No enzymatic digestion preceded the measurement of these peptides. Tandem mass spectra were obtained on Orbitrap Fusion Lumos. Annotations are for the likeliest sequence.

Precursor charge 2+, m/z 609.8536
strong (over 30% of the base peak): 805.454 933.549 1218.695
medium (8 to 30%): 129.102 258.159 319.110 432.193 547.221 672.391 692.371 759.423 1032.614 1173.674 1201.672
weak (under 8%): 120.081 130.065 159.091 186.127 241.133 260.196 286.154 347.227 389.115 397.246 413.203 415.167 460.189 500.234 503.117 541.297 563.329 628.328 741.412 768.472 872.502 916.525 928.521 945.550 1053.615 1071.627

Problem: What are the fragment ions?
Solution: 933.549 (y7), 1218.695 (parent), 805.454 (y6), 258.159 (a2), 1032.614 (y8), 692.371 (y5), 916.525 (y7-NH3), 159.091 (Imm-W), 286.154 (b2), 1053.615 (b8), 120.081 (Imm-F), 563.329 (y4)

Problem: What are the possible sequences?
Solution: WVKLERIQF
Certainty: 99%

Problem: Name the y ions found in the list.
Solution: y4, y5, y6, y7 and y8.

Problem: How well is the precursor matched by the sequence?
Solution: The m/z calculates to 609.8533, so the error is +0.5 ppm.

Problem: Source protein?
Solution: Cytoplasmic dynein 1 heavy chain 1 (DYNC1H1, Q14204, Homo sapiens), residues 2700 to 2708.

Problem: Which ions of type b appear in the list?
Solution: b2 and b8.